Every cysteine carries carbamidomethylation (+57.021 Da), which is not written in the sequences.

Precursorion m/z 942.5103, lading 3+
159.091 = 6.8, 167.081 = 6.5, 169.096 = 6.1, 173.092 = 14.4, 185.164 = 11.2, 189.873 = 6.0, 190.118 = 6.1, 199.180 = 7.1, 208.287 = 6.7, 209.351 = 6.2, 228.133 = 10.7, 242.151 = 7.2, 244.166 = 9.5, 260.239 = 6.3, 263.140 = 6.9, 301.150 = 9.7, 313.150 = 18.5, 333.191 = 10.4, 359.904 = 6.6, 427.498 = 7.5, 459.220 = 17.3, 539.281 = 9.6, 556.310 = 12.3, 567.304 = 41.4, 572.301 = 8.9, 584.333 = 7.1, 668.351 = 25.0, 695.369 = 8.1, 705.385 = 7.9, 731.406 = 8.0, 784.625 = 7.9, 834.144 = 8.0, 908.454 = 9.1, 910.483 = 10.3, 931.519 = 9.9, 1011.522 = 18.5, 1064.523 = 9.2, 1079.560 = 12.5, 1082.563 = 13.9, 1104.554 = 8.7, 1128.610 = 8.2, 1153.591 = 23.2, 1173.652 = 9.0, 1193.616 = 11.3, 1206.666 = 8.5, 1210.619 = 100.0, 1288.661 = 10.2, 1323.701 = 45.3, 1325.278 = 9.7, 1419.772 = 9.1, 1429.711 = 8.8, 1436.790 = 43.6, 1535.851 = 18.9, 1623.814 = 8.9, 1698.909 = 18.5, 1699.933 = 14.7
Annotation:
  333.19 y2 +WK
  567.30 y4 +PH
  668.35 y5 +T
  910.48 y7 +LE
  1011.52 y8 +T
  1082.56 y9 +A
  1153.59 y10 +A
  1210.62 y11 +G
  1323.70 y12 +I
  1436.79 y13 +L
  1535.85 y14 +V
  1698.91 y15 +Y
  173.09 b2 +TA
  301.15 b3 +Q
  459.22 b5 +SA
  572.30 b6 +L
  1419.77 y13-NH3
  228.13 internal LN
  242.15 internal AGL
  263.14 internal YV
  159.09 imm. W
Proposed peptides:
  TAQSALSAGLNLYVLIGAATLETPHWK	near certain, 99%
PTMs: none; Chemical formula: C129H205N33O38; Theoretical neutral mass: 2824.5123 Da; Mass error: -1.2 ppm; Cleavages seen: 16 of 26; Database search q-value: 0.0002

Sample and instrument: Sampled organism(s): Drosophila melanogaster. Sample conditions: material: ovary; genotype: transgenic Zucchini-TurboID; treatment: bait: Zucchini-TurboID; extract: streptavidin-enriched biotinylated peptides. The proteins underwent trypsin digestion. MS instrument: Orbitrap Eclipse | fragmentation: HCD.